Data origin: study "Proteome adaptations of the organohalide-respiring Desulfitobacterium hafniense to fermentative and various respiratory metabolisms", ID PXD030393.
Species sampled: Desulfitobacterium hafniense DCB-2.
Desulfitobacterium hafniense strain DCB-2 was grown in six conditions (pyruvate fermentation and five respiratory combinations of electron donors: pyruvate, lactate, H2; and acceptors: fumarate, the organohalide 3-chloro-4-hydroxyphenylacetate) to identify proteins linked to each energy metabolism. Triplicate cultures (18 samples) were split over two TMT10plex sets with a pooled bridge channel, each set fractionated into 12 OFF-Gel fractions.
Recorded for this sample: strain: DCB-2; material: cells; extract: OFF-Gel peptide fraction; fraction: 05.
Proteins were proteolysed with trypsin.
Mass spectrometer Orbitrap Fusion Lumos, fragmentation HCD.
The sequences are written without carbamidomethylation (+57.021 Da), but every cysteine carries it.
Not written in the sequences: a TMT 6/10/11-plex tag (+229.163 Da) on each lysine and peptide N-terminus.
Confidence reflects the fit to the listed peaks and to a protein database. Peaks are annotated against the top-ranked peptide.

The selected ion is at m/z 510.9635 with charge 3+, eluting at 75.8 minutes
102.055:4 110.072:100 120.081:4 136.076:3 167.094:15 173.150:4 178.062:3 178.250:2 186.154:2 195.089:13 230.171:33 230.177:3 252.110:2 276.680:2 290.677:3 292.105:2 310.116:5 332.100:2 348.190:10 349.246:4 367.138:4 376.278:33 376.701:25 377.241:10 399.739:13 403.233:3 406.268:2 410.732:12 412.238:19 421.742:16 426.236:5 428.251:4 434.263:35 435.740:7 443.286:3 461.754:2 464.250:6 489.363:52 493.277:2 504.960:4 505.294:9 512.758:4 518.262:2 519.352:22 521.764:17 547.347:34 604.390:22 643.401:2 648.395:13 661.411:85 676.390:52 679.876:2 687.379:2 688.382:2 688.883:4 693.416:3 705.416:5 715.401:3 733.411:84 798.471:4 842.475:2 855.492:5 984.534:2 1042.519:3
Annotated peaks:
| m/z | ion |
|---|---|
| 102.055 | E immonium |
| 110.072 | H immonium |
| 120.081 | F immonium |
| 167.094 | internal-GH-CO |
| 195.089 | internal-GH |
| 230.171 | whole tag |
| 252.110 | internal-GHG |
| 310.116 | internal-HGD |
| 349.246 | a1+ |
| 367.138 | internal-GHGD |
| 376.278 | y1+ |
| 377.241 | b1+ |
| 399.739 | y5++ |
| 406.268 | a2+ |
| 428.251 | y6++ |
| 434.263 | b2+ |
| 435.740 | b6++ |
| 464.250 | b7++ |
| 489.363 | y2+ |
| 504.960 | p-H2O+++ |
| 512.758 | b8-H2O++ |
| 519.352 | a3+ |
| 521.764 | b8++ |
| 547.347 | b3+ |
| 604.390 | y3+ |
| 643.401 | y4-H2O+ |
| 648.395 | a4+ |
| 661.411 | y4+ |
| 676.390 | b4+ |
| 705.416 | a5+ |
| 715.401 | b5-H2O+ |
| 733.411 | b5+ |
| 798.471 | y5+ |
| 855.492 | y6+ |
| 984.534 | y7+ |
| 1042.519 | b8+ |
Proposed peptide: FGIEGHGDLK, probability 99%
Modified residues: only the fixed ones; Molecular formula: C64[13C]8H113N15[15N]2O19; Calculated monoisotopic mass: 1529.8608 Da; Intensity explained: 82%; Cleavages seen: 9 of 9; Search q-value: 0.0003; Protein match: Altronate dehydratase (Dhaf_4418, B8FVM1); Protein positions: 106-115; Specificity: one end was not made by the enzyme; Stretches of unproven order: none